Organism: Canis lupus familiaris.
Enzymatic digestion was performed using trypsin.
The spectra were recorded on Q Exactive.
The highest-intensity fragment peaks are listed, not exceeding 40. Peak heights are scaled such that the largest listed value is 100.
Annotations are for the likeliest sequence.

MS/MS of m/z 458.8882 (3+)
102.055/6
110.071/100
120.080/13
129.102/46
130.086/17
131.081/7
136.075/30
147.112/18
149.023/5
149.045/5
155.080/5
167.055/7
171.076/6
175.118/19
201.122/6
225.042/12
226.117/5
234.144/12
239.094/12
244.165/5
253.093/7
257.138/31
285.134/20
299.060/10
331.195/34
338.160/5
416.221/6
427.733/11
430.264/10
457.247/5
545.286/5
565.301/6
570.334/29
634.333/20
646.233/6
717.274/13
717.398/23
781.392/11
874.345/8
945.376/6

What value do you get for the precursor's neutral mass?
That works out to 1373.643 Da: (m/z − 1.00728) × 3.

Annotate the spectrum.
147.112 is y(1) | 234.144 is y(2) | 331.195 is y(3) | 430.264 is y(4) | 545.286 is y(5) | 717.274 is b(7) | 945.376 is b(9) | 129.102 is y(1)-H2O | 130.086 is y(1)-NH3 | 131.081 is a(2)

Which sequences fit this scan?
ASDRDGDLDVPSK
ID confidence: 0.99

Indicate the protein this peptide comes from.
Golgin A3 (GOLGA3, A0A8C0PBI3), residues 45 to 57.

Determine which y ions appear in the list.
y1, y2, y3, y4 and y5.